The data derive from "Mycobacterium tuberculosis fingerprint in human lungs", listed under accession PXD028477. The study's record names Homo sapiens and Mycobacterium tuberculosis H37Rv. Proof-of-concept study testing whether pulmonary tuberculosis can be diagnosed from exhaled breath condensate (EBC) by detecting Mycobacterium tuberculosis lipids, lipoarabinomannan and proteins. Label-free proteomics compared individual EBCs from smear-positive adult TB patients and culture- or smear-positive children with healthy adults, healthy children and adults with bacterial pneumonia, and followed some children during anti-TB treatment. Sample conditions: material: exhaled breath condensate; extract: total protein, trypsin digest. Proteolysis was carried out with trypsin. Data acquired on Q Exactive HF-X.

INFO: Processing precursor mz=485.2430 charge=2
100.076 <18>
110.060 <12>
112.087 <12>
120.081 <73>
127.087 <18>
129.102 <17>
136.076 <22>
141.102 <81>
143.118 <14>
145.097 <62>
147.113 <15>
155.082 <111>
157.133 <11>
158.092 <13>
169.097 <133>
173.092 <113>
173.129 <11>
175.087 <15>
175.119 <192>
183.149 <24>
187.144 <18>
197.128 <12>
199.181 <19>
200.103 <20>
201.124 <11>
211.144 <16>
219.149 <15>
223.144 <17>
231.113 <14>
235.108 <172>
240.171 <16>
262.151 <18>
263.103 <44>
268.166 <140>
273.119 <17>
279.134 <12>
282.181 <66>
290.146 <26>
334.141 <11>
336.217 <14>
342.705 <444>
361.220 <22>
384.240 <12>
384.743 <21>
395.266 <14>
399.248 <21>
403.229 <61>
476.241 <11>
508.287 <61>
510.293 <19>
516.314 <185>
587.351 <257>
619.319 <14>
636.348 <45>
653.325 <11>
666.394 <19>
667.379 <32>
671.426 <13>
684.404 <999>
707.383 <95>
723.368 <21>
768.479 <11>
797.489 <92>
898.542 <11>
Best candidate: DFAQFVSR
Confidence: high, 99%
Modifications: none
Elemental formula: C44H64N12O13
Monoisotopic mass: 968.4716 Da
Mass error: -0.1 ppm
Explained intensity: 19%
Protein match: Glycerol-3-phosphate acyltransferase (plsB, P9WI61)
Organism: Mycobacterium tuberculosis
Precursor neutral mass: 968.471 Da
Assignments:
* 175.119 = y1 +R
* 262.151 = y2 +S
* 361.220 = y3 +V
* 508.287 = y4 +F
* 636.348 = y5 +Q
* 707.383 = y6 +A
* 263.103 = b2 +DF
* 334.141 = b3 +A
* 158.092 = y1-NH3
* 619.319 = y5-NH3
* 235.108 = a2
* 476.241 = parent-H2O 2+
* 112.087 = immonium R-NH3
* 120.081 = immonium F
Probably co-isolated: ATLPALIDR, charge 2, m/z 485.29; its peaks: b2 173.092, y2 290.146, y3 403.229, y4 516.314, y5 587.351, y6 684.404, y7 797.489, y8 898.542